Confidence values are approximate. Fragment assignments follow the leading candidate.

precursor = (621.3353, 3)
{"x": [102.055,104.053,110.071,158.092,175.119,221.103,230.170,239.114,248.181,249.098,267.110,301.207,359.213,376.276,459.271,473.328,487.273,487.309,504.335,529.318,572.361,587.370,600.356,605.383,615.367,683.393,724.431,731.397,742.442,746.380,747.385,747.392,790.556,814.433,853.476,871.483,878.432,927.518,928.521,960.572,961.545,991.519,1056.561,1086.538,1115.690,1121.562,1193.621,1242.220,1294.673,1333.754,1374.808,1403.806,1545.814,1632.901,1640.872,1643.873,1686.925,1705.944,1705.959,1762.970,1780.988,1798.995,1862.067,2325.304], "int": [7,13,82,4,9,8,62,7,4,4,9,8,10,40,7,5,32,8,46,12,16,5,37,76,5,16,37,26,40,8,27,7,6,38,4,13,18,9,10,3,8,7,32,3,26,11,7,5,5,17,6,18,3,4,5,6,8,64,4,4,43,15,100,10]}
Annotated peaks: y1 +K[TMT6plex] (376.276), y2 +Q (504.335), y3 +T (605.383), y4 +H (742.442), y5 +E (871.483), b1 +[TMT6plex]-E (359.213), b2 +Q (487.273), b3 +I (600.356), b4 +M (731.397), b5 +M[Oxidation] (878.432), b6 +L (991.519), y2-NH3 (487.309), y3-H2O (587.370), y4-H2O (724.431), y5-H2O (853.476), b5-CH4SO (814.433), b6-CH4SO (927.518), b7-CH4SO (1056.561), b8-CH4SO (1193.621), b9-CH4SO (1294.673), a3 (572.361), internal HT-H2O (221.103), internal HT (239.114), internal EH-H2O (249.098), internal EH (267.110), immonium E (102.055), immonium M (104.053), immonium H (110.071), whole tag (230.170), b6-CH4SO M+1 (928.521)
Interpretation: [TMT6plex]-EQIMM[Oxidation]LEHTQK[TMT6plex] (confidence 75%); alternatively [TMT6plex]-EQIM[Oxidation]MLEHTQK[TMT6plex] (confidence 25%)
The doubt is over which residue is modified.
Source protein: Guanylate-binding protein 6 (GBP6, Q6ZN66)
Residues: 544-554
Taxon: Homo sapiens
Observed mass: 1860.984 Da

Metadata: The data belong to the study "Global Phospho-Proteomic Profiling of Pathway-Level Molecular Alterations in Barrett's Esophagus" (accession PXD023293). The sample originates from Homo sapiens. Recorded for this sample: material: esophageal biopsy; multiplexed: Barrett's esophagus, paired adjacent normal and non-Barrett's control biopsies. Cleavage enzyme: trypsin. Mass spectrometer used: Q Exactive HF-X. Peaks come from MaxQuant's processed lists, in which most multiply charged fragments are given as 1+.